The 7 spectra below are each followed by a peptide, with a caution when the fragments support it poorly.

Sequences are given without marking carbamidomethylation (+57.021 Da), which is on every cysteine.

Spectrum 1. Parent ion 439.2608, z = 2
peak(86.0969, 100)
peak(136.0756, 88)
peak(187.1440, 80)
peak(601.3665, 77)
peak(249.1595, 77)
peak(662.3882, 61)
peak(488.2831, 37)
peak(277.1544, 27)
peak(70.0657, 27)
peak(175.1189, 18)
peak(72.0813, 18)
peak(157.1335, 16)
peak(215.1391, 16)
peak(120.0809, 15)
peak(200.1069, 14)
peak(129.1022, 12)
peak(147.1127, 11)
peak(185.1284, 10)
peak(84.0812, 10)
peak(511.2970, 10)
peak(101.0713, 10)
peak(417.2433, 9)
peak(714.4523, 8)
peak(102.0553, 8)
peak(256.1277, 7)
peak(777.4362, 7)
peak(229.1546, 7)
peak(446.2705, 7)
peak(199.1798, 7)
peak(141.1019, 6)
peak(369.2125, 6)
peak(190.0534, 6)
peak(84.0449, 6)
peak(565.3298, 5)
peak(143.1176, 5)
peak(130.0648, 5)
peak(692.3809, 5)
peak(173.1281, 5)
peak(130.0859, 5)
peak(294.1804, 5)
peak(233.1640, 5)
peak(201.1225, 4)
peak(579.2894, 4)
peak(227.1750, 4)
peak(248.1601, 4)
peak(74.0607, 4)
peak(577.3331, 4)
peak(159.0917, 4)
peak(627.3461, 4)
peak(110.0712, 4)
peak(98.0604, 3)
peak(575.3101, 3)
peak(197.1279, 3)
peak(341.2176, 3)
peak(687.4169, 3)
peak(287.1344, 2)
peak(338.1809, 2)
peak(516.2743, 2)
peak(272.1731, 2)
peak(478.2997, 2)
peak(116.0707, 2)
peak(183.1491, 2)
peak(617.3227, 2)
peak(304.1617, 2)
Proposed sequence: YLLALER
Certainty: near certain, 99%
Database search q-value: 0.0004
Observed mass: 876.507 Da
Ion assignments: y(1) = 175.1189; y(2) = 304.1617; y(3) = 417.2433; y(4) = 488.2831; y(5) = 601.3665; y(6) = 714.4523; b(2) = 277.1544; y(2)-NH3 = 287.1344; a(2) = 249.1595; internal LA-CO = 157.1335; internal LA = 185.1284; internal LL-CO = 199.1798; internal LL = 227.1750; imm E-H2O = 84.0449; imm L/I = 86.0969; imm E = 102.0553; imm Y = 136.0756

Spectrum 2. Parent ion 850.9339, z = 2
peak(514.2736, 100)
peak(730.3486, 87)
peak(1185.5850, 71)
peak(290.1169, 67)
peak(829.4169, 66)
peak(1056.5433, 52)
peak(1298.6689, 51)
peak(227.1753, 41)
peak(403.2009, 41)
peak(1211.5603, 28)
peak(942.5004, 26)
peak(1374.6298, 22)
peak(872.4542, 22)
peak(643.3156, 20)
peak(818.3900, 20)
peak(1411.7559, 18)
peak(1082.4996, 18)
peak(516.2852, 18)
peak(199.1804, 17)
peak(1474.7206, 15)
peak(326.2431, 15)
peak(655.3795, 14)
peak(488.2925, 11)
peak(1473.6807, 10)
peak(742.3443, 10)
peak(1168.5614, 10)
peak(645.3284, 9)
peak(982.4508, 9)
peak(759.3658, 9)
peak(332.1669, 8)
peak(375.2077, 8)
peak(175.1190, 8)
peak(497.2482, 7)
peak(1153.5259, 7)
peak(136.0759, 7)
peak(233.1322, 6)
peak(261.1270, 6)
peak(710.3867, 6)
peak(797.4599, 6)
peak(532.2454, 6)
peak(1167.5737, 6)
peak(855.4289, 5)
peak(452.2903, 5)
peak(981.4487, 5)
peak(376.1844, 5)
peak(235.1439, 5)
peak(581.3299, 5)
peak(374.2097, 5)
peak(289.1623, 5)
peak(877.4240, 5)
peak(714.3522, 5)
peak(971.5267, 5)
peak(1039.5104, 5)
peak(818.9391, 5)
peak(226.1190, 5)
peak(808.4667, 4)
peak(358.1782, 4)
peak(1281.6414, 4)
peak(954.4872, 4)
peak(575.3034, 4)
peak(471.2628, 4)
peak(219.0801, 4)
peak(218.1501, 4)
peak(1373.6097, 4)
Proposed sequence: AAM[Oxidation]ILENLVSEPQNR
Certainty: near certain, 99%
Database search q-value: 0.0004
Observed mass: 1699.853 Da
Ion assignments: y(1) = 175.1190; y(2) = 289.1623; y(4) = 514.2736; y(5) = 643.3156; y(6) = 730.3486; y(7) = 829.4169; y(8) = 942.5004; y(9) = 1056.5433; y(10) = 1185.5850; y(11) = 1298.6689; y(12) = 1411.7559; b(3) = 290.1169; b(4) = 403.2009; b(5) = 516.2852; b(6) = 645.3284; b(7) = 759.3658; b(8) = 872.4542; b(9) = 971.5267; y(4)-NH3 = 497.2482; y(9)-NH3 = 1039.5104; y(10)-H2O = 1167.5737; y(10)-NH3 = 1168.5614; y(11)-NH3 = 1281.6414; b(3)-CH4SO = 226.1190; b(5)-CH4SO = 452.2903; b(6)-CH4SO = 581.3299; b(7)-NH3 = 742.3443; b(8)-NH3 = 855.4289; a(4) = 375.2077; a(5) = 488.2925; precursor-CH4SO++ = 818.9391; internal IL-CO = 199.1804; internal AM[Oxidation] = 219.0801; internal IL = 227.1753; internal M[Oxidation]I-CO = 233.1322; internal M[Oxidation]I = 261.1270; internal M[Oxidation]IL = 374.2097

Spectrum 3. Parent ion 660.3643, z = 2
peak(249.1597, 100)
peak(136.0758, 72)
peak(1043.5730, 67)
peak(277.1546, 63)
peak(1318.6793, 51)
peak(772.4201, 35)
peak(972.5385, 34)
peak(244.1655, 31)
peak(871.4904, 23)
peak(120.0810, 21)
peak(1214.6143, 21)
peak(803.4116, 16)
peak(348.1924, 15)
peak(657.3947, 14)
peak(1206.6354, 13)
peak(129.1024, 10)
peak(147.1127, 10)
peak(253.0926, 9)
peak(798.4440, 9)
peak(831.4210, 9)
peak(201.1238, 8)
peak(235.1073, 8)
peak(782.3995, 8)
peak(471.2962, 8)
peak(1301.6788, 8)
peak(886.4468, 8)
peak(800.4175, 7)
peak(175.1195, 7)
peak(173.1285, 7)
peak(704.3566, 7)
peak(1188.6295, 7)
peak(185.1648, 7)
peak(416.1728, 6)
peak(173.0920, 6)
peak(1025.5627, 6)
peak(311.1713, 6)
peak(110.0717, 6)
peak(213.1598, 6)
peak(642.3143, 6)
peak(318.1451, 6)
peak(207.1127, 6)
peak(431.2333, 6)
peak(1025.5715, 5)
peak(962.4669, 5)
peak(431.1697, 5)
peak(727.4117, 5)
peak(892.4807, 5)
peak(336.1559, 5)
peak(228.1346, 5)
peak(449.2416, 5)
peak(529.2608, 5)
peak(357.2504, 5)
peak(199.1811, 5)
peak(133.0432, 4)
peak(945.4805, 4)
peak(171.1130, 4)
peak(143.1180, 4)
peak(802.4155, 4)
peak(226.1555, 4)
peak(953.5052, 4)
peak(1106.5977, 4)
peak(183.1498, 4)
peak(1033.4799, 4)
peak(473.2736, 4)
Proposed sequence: IYATVDSVNLPK
Certainty: near certain, 99%
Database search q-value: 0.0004
Observed mass: 1318.714 Da
Ion assignments: y(1) = 147.1127; y(2) = 244.1655; y(3) = 357.2504; y(4) = 471.2962; y(6) = 657.3947; y(7) = 772.4201; y(8) = 871.4904; y(9) = 972.5385; y(10) = 1043.5730; y(11) = 1206.6354; b(2) = 277.1546; b(3) = 348.1924; b(4) = 449.2416; y(1)-H2O = 129.1024; y(2)-H2O = 226.1555; y(10)-H2O = 1025.5627; y(11)-H2O = 1188.6295; b(4)-H2O = 431.2333; b(8)-H2O = 831.4210; b(9)-H2O = 945.4805; a(2) = 249.1597; internal AT = 173.0920; internal TV-CO = 173.1285; internal TV = 201.1238; internal YA-CO = 207.1127; internal NL = 228.1346; internal YA = 235.1073; internal YAT-H2O = 318.1451; internal YAT = 336.1559; imm Y = 136.0758

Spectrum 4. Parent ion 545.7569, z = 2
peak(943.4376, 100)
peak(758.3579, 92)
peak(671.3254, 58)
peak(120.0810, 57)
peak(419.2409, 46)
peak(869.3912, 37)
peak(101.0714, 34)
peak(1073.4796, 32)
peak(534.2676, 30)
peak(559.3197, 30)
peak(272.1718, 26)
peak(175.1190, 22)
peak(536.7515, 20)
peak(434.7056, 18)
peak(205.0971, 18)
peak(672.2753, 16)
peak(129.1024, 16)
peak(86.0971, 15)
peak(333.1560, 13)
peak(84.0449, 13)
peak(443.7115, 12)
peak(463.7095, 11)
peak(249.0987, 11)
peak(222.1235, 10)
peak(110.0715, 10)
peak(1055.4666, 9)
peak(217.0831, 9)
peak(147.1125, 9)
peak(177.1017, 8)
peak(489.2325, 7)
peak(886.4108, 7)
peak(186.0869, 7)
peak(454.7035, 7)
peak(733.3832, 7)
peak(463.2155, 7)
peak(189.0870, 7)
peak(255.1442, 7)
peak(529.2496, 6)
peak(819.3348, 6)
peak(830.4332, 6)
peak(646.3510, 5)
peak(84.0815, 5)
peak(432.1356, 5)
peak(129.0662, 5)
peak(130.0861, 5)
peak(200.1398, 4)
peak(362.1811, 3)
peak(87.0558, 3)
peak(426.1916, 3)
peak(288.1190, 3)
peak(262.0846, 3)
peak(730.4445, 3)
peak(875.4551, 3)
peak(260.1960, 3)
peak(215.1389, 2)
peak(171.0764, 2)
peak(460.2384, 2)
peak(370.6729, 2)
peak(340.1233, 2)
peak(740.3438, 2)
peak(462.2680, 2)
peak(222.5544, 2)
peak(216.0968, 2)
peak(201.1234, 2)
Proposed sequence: FGQSHDFPR
Certainty: near certain, 99%
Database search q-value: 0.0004
Observed mass: 1089.499 Da
Ion assignments: y(1) = 175.1190; y(2) = 272.1718; y(3) = 419.2409; y(4) = 534.2676; y(5) = 671.3254; y(6) = 758.3579; y(7) = 886.4108; y(7)++ = 443.7115; y(8) = 943.4376; b(2) = 205.0971; b(3) = 333.1560; b(6) = 672.2753; b(7) = 819.3348; y(2)-NH3 = 255.1442; y(6)-H2O = 740.3438; y(6)-H2O++ = 370.6729; y(7)-NH3 = 869.3912; y(7)-H2O++ = 434.7056; y(8)-H2O++ = 463.2155; y(8)-NH3++ = 463.7095; a(2) = 177.1017; precursor-H2O++ = 536.7515; internal GQ = 186.0869; internal QS = 216.0968; internal SHD = 340.1233; imm Q-NH3 = 84.0449; imm Q = 101.0714; imm H = 110.0715; imm F = 120.0810

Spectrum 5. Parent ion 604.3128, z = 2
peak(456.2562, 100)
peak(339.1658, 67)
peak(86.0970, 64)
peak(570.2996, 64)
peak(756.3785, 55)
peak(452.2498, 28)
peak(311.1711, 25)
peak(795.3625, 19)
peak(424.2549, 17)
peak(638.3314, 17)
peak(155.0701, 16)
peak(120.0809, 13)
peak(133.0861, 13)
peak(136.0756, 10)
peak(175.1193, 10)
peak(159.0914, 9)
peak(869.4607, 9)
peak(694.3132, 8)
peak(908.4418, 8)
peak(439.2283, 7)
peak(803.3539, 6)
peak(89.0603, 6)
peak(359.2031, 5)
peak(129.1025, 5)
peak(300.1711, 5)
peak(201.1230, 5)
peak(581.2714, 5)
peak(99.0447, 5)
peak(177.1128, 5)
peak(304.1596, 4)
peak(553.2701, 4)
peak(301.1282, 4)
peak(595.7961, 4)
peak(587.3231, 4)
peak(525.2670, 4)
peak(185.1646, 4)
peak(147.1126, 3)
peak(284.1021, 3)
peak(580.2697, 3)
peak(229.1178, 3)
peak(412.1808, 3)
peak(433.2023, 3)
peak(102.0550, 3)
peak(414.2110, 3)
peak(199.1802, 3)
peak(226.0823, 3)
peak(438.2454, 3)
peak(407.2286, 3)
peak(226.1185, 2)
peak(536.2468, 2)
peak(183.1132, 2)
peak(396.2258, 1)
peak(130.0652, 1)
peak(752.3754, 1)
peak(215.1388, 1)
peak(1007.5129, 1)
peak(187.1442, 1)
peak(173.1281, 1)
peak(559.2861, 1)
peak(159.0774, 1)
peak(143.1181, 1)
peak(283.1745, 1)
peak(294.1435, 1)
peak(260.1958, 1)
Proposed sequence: [Gln->pyro-Glu]-QNLLWNPPSR
Certainty: near certain, 99%
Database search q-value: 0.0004
Observed mass: 1206.611 Da
Ion assignments: y(1) = 175.1193; y(3) = 359.2031; y(4) = 456.2562; y(5) = 570.2996; y(6) = 756.3785; y(7) = 869.4607; b(2) = 226.0823; b(3) = 339.1658; b(4) = 452.2498; b(5) = 638.3314; b(6) = 752.3754; y(4)-H2O = 438.2454; y(4)-NH3 = 439.2283; y(5)-NH3 = 553.2701; a(3) = 311.1711; a(4) = 424.2549; precursor-NH3++ = 595.7961; internal LW = 300.1711; internal WN = 301.1282; internal LWN = 414.2110; imm L/I = 86.0970; imm W = 159.0914

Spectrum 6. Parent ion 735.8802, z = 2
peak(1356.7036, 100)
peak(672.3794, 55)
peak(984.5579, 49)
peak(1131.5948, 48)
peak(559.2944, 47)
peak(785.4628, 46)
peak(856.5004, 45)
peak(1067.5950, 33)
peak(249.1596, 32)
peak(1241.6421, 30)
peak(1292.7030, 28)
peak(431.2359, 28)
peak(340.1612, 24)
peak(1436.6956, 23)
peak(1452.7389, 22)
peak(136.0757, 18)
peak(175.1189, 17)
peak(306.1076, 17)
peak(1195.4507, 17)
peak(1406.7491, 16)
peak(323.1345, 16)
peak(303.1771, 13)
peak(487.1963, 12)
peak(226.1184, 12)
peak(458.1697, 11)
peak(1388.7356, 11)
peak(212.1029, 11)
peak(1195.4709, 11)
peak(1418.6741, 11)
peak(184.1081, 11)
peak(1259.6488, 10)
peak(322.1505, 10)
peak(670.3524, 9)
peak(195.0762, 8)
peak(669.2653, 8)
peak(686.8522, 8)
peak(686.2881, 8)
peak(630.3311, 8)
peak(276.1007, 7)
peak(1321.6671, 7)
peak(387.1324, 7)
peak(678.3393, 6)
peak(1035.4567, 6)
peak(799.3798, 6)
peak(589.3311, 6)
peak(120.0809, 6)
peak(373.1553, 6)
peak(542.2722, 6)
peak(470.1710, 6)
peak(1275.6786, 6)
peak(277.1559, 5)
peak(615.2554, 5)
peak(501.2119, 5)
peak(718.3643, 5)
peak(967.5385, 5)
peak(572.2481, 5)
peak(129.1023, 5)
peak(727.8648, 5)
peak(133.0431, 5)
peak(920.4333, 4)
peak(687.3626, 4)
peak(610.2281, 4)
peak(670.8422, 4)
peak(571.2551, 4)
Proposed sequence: NPQM[Oxidation]QALLQQQR
Certainty: near certain, 99%
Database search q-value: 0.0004
Observed mass: 1469.746 Da
Ion assignments: y(1) = 175.1189; y(2) = 303.1771; y(3) = 431.2359; y(4) = 559.2944; y(5) = 672.3794; y(6) = 785.4628; y(7) = 856.5004; y(8) = 984.5579; y(9) = 1131.5948; y(10) = 1259.6488; y(10)++ = 630.3311; y(11) = 1356.7036; b(2) = 212.1029; b(3) = 340.1612; b(4) = 487.1963; b(5) = 615.2554; b(6) = 686.2881; b(7) = 799.3798; y(4)-NH3 = 542.2722; y(8)-NH3 = 967.5385; y(9)-CH4SO = 1067.5950; y(11)-CH4SO = 1292.7030; b(2)-NH3 = 195.0762; b(3)-H2O = 322.1505; b(3)-NH3 = 323.1345; b(4)-NH3 = 470.1710; b(6)-NH3 = 669.2653; a(2) = 184.1081; internal PQ = 226.1184; internal QM[Oxidation] = 276.1007; internal PQM[Oxidation] = 373.1553; internal PQM[Oxidation]Q = 501.2119; internal PQM[Oxidation]QA = 572.2481

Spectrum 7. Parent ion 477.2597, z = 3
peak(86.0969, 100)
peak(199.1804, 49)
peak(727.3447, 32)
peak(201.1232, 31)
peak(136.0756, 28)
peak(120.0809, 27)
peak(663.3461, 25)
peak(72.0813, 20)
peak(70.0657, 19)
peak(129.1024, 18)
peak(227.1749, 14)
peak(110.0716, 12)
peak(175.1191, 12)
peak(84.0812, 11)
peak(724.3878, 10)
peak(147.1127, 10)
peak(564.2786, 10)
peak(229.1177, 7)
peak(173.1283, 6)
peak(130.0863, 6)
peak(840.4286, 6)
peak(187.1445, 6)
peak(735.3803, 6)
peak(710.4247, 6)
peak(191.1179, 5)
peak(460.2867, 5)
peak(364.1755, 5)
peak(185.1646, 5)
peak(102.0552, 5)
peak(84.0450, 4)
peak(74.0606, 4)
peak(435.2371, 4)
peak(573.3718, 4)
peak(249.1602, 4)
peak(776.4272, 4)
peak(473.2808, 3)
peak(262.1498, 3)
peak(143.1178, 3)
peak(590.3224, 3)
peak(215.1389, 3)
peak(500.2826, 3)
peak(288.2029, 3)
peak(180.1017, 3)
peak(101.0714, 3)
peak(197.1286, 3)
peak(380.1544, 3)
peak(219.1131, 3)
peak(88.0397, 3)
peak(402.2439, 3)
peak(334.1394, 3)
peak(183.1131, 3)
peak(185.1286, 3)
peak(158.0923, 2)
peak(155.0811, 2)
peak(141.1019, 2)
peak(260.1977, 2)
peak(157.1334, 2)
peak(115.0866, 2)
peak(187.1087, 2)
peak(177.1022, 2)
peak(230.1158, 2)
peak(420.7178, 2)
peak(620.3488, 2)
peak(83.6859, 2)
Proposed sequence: SFLEILNM[Oxidation]YRK
Certainty: toss-up, 60%
Other possibilities: another sequence or form (toss-up, 40%)
Observed mass: 1428.757 Da
Ion assignments: y(1) = 147.1127; y(1)++ = 74.0606; y(5) = 727.3447; y(5)++ = 364.1755; y(6) = 840.4286; y(6)++ = 420.7178; b(5) = 590.3224; y(1)-NH3 = 130.0863; y(6)-CH4SO = 776.4272; y(10)-NH3++ = 663.3461; imm L/I = 86.0969; imm E = 102.0552; imm F = 120.0809; imm Y = 136.0756

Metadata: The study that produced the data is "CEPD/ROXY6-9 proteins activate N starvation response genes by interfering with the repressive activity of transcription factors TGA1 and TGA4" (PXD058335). The sample was obtained from Arabidopsis thaliana. Enzymatic digestion was performed using trypsin. Note that the instrument was Q Exactive HF. The peak lists were processed by MaxQuant, which moves fragments of known charge to their 1+ m/z.